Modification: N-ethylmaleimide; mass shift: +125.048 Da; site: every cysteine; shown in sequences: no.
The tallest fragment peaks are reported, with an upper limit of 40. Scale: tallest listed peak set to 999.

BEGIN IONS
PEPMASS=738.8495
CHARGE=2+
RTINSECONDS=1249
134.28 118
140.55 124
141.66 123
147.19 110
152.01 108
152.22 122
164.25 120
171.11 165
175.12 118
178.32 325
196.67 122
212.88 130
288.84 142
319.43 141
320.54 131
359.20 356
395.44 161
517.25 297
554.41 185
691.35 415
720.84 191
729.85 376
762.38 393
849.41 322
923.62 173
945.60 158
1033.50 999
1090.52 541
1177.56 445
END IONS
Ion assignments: 175.12 [y1] | 359.20 [y3] | 691.35 [y7] | 762.38 [y8] | 849.41 [y9] | 1033.50 [y11] | 517.25 [y11++] | 1090.52 [y12] | 1177.56 [y13] | 171.11 [b2] | 729.85 [precursor-H2O++]
Top hit: LGESGPSSASSASPSR
Est. probability: 99%
Other contenders: none in contention
Modified residues: none; Chemical formula: C58H97N19O26; Precursor error: -0.5 ppm; Neutral mass: 1475.684 Da; Order taken from the database: L1-G2, P6-S7, S10-S13, P14-S15

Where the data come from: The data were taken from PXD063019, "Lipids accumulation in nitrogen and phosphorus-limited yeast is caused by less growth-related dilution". The study covers Yarrowia lipolytica and Rhodotorula toruloides. Recorded for this sample: strain: IFO0880; material: cells; method: label-free data-dependent acquisition, Orbitrap Fusion Lumos. The peptides result from digestion with trypsin. Fragmentation type: HCD.